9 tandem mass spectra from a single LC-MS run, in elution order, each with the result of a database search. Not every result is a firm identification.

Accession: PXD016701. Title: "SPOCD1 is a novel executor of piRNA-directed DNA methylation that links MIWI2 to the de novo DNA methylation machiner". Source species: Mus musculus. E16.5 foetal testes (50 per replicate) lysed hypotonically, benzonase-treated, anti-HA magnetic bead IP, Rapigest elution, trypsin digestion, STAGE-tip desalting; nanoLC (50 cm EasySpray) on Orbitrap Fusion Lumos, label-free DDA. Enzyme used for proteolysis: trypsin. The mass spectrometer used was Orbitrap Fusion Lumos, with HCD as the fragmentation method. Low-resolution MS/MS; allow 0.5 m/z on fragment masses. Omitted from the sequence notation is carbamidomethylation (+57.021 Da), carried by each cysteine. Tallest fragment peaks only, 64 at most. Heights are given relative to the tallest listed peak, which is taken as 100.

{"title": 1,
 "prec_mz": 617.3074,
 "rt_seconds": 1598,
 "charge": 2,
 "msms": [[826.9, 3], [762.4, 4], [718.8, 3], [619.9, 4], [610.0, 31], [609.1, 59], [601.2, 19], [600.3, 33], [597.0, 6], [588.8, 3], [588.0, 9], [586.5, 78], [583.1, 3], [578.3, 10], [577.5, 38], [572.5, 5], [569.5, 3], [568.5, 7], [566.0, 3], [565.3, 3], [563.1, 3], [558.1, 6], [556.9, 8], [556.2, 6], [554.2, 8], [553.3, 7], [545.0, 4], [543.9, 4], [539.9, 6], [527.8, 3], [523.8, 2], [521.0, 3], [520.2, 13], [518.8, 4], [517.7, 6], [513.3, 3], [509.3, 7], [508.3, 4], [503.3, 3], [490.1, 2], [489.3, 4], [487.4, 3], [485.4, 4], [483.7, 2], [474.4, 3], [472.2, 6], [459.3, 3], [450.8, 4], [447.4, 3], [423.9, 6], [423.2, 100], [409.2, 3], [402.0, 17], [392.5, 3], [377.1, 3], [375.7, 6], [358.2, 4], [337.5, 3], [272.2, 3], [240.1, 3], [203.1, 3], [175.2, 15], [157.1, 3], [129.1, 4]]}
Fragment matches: 157.1 y1-18 | 175.2 y1 | 240.1 b3-18 | 272.2 y2 | 485.4 y4 | 609.1 p-17(2+)
Putative peptide: EAGPEGAHGRPR - fairly high, 90%
Modified residues: none
Formula: C50H80N20O17
Residues whose order the peaks leave open: E1-H8, G9-R10

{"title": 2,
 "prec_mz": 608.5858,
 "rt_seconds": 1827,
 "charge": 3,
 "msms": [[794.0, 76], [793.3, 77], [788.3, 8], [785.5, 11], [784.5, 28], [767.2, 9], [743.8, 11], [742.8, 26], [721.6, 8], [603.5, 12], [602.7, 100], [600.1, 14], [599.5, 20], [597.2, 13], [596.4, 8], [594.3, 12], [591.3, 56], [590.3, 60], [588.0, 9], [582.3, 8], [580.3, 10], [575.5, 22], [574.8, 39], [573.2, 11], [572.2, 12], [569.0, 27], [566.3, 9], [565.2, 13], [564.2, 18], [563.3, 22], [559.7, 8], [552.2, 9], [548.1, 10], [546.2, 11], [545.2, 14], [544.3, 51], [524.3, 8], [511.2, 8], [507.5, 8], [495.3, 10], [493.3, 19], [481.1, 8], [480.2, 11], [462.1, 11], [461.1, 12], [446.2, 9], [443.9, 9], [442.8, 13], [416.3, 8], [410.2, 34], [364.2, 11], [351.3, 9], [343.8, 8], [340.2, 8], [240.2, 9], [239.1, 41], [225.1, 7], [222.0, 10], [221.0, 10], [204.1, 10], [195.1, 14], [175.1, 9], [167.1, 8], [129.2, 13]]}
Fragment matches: 129.2 y1-18 | 204.1 y2 | 221.0 b2-18 | 239.1 b2 | 340.2 b3 | 364.2 y3 | 493.3 y4 | 602.7 p-18(3+) | 742.8 y12(2+) | 767.2 y6 | 793.3 y13(2+)
Putative peptide: THTGERPYDCNECGK - fairly high, 90%
Modified residues: only the fixed ones
Formula: C72H110N24O28S2
Residues whose order the peaks leave open: T1-H2, G4-D9, C10-N11, G14-K15

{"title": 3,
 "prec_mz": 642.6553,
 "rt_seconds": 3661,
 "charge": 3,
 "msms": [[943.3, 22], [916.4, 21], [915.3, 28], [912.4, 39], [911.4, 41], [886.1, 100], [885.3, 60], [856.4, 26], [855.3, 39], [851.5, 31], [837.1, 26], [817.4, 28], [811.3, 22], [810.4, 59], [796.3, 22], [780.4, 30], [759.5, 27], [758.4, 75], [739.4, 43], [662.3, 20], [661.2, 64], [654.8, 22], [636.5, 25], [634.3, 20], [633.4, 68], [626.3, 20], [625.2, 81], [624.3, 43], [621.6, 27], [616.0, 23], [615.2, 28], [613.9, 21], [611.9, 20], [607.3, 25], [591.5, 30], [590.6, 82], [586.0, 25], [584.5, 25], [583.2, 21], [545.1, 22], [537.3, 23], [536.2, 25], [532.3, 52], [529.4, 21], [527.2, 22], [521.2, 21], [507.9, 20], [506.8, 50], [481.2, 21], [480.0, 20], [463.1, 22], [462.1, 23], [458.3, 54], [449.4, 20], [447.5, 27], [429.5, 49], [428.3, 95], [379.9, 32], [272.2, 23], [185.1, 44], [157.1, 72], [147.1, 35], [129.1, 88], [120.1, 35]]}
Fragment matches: 120.1 imm(F) | 129.1 a2 | 157.1 b2 or y1-18 | 379.9 y6(2+) | 428.3 y7(2+) | 521.2 y10(2+) | 527.2 b11-18(2+) | 536.2 b11(2+) | 590.6 y16(3+) | 633.4 b13(2+) | 654.8 y12(2+) | 661.2 y5 | 662.3 y5 isotope | 758.4 y6 | 759.5 y6 isotope | 837.1 y15(2+) | 855.3 y7 | 856.4 y7 isotope | 885.3 y16(2+) | 943.3 b9
Putative peptide: GVPNHIHMGAGPPPQFNR - high, 99%
Modified residues: none
Formula: C85H128N28O22S
Residues whose order the peaks leave open: G1-V2, N4-I6, H7-M8, A10-G11, P14-R18

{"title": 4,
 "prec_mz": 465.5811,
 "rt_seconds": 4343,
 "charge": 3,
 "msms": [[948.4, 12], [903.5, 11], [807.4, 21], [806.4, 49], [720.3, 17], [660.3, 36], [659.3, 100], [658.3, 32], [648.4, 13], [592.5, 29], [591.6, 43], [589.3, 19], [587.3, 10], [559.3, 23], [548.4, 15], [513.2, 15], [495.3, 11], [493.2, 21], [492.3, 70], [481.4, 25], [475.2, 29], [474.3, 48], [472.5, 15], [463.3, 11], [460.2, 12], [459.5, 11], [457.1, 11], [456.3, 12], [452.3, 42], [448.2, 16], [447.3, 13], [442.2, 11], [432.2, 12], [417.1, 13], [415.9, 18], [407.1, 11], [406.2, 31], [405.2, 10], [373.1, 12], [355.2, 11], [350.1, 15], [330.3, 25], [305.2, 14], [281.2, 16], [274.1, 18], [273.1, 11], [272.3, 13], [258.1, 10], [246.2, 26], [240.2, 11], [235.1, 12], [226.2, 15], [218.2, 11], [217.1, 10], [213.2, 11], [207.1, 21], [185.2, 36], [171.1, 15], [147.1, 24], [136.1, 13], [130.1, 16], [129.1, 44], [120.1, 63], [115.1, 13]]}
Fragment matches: 120.1 imm(F) | 129.1 y1-18 | 147.1 y1 | 274.1 y3-17 | 452.3 b8(2+) | 460.2 y9(2+) | 492.3 y5 | 493.2 y5 isotope | 587.3 b5-17 or b11-18(2+) | 720.3 y7 | 903.5 b8
Putative peptide: QISFKAEVNSSGK - very low, 30% / NGFKMEVPFAVR - very low, 30%
More than one sequence is compatible with the scan.

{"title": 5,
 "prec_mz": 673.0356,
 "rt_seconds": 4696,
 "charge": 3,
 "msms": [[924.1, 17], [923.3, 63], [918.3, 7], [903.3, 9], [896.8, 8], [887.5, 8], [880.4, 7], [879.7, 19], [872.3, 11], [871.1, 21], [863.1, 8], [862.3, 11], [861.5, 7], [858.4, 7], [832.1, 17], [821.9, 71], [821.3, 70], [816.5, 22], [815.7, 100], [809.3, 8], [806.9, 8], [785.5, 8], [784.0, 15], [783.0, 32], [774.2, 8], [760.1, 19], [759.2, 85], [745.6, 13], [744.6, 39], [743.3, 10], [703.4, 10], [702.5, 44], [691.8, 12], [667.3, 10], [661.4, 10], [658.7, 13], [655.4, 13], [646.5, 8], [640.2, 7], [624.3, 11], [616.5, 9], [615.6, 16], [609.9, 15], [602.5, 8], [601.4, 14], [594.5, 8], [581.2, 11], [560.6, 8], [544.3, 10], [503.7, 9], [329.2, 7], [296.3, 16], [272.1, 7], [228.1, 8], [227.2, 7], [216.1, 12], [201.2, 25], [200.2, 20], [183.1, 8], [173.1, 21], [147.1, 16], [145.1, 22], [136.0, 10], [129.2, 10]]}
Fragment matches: 173.1 b2 | 544.3 y4 or y14(3+) | 601.4 y10(2+) | 615.6 y5 | 667.3 p-18(3+) | 744.6 y6 | 745.6 y6 isotope | 759.2 y13(2+) | 815.7 y14(2+) | 858.4 b16(2+) | 879.7 y15(2+) | 923.3 y16(2+)
Putative peptide: TASQLLSDLTDKEALKQR - high, 99%
Modified residues: none
Formula: C85H149N25O31
Residues whose order the peaks leave open: T1-A2, L6-D8, L9-K12, A14-K16, Q17-R18

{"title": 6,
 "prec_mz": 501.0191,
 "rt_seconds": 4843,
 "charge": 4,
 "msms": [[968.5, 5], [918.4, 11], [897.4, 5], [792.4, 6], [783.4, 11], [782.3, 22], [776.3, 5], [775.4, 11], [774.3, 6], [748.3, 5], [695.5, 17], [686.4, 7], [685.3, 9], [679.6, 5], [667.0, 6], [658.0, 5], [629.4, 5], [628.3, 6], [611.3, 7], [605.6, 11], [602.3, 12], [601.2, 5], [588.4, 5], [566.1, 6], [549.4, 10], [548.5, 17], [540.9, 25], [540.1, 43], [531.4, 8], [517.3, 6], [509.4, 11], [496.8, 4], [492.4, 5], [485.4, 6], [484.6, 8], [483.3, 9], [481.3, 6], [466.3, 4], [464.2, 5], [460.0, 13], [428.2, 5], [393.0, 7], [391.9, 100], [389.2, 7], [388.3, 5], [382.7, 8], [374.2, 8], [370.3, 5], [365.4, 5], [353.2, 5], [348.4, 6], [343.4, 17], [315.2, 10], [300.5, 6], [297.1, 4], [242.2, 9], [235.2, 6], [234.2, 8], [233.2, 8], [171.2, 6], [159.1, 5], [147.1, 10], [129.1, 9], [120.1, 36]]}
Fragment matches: 120.1 imm(F) | 129.1 y1-18 or b2(2+) | 147.1 y1 | 234.2 y2 | 343.4 y6(2+) | 353.2 b3-17 | 370.3 b3 | 391.9 y7(2+) | 605.6 y11(2+) | 628.3 b5-17 | 685.3 y6 | 775.4 b6-17 or b13-18(2+) | 782.3 y7 | 783.4 y7 isotope | 792.4 b6 | 897.4 y8 | 968.5 y9
Putative peptide: QKLFQFLQADPHNSLSK - high, 99%
Modified residues: none
Formula: C91H141N25O26
Residues whose order the peaks leave open: Q1-L3, F4-F6, L7-Q8, H12-L15

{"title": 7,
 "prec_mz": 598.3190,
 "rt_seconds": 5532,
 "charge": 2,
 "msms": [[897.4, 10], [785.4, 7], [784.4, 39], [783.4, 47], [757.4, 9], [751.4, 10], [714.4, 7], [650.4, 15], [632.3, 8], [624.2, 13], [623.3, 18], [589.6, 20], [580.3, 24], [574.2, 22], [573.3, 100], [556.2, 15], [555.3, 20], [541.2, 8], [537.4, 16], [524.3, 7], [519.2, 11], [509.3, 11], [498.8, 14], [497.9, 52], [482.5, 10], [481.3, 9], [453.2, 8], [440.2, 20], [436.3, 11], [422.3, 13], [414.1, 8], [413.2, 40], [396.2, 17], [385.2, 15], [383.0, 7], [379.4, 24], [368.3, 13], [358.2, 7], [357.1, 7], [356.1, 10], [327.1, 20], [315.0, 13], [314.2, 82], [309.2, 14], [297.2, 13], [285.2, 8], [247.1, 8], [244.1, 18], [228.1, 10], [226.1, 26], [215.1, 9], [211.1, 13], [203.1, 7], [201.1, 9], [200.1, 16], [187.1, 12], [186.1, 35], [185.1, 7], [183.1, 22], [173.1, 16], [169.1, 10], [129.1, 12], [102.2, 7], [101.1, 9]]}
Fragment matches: 169.1 b2-17 | 186.1 b2 | 247.1 y2 | 297.2 b3-17 | 314.2 b3 | 385.2 a4 | 396.2 b4-17 | 413.2 b4 | 414.1 b4 isotope | 555.3 y5-18 | 573.3 y5 | 574.2 y5 isotope | 623.3 b6 | 783.4 y7
Putative peptide: GQQVPLPQTLD - high, 99%
Modified residues: none
Formula: C52H86N14O18
Residues whose order the peaks leave open: G1-Q2, P5-L6, P7-T9, L10-D11

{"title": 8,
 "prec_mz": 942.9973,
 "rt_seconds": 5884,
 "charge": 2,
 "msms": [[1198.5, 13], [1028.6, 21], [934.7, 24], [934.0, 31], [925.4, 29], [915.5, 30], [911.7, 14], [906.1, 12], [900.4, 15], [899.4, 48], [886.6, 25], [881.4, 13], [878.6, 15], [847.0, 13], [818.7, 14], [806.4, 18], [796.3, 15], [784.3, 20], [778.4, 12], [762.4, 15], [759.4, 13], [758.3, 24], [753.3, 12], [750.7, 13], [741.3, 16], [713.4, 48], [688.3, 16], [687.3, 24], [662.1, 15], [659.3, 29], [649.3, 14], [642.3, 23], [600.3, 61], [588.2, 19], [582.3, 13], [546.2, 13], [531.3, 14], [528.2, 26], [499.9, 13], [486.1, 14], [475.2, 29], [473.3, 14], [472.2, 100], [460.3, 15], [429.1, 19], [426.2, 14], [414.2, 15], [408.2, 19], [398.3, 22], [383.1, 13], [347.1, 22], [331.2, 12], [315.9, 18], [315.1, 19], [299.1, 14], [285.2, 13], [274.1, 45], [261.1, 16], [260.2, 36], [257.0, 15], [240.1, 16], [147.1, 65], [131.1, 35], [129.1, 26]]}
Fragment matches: 147.1 y1 | 260.2 y2 | 274.1 b2 | 331.2 b3 | 460.3 b4 | 472.2 y4 | 473.3 y4 isotope | 582.3 y5-18 | 588.2 b5 | 600.3 y5 | 649.3 y11(2+) | 659.3 a6 | 687.3 b6 | 713.4 y6 | 741.3 b7-17 | 758.3 b7 | 759.4 b7 isotope | 806.4 y14(2+) | 886.6 y15(2+) | 899.4 y7 | 900.4 y7 isotope | 934.0 p-18(2+) | 1028.6 y8
Putative peptide: LCGEQVAVEWLKPDLK - high, 99%
Modified residues: only the fixed ones
Formula: C85H137N21O25S
Residues whose order the peaks leave open: P13-D14

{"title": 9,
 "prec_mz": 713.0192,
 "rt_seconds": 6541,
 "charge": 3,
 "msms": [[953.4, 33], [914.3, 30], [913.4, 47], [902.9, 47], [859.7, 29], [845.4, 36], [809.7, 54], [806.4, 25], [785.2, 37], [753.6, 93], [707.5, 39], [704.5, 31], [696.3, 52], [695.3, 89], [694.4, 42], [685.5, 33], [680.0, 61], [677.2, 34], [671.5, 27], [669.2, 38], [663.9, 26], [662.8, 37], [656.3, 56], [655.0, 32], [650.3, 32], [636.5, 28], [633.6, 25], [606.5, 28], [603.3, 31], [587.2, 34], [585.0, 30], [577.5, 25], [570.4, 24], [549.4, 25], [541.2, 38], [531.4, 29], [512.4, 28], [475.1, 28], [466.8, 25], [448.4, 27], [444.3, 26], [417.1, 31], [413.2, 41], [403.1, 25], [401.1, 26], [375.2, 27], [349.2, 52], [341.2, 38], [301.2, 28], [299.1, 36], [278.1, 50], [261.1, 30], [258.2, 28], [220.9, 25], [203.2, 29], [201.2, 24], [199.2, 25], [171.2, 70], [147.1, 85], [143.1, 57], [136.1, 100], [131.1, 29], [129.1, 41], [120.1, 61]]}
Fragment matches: 120.1 imm(F) | 136.1 imm(Y) | 143.1 a2 | 171.2 b2 | 220.9 y3(2+) | 541.2 y4 | 587.2 y9(2+) | 656.3 y5 | 677.2 b12(2+) | 680.0 y11(2+) | 753.6 y12(2+) | 785.2 y6 | 809.7 y13(2+) | 845.4 y14(2+) | 902.9 y15(2+) | 913.4 y7 | 914.3 y7 isotope
Putative peptide: VAYNALFANLFQEDTHQR - high, 99%
Modified residues: none
Formula: C96H141N27O29
Residues whose order the peaks leave open: V1-A2, A8-N9, L10-F11, H16-R18